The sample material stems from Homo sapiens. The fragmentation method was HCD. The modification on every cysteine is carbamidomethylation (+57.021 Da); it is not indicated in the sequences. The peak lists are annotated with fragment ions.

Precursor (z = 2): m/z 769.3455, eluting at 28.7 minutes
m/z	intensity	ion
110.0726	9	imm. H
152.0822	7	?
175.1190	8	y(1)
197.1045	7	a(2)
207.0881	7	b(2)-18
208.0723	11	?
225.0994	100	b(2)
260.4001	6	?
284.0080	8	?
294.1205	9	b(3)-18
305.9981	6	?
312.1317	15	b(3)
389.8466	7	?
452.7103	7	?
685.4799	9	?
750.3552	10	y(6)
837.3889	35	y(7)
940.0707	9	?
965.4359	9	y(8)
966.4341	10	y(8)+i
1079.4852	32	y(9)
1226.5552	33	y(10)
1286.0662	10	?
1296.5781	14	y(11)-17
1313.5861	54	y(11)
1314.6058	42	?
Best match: SHSFNQSSSSQWR 99%
Modifications: none; Monoisotopic mass: 1536.6706 Da; Precursor mass error: +3.8 ppm; Share of listed intensity explained: 74%; Species: Homo sapiens; Measured neutral mass: 1536.676 Da; Order taken from the database: S1-H2, S8-W12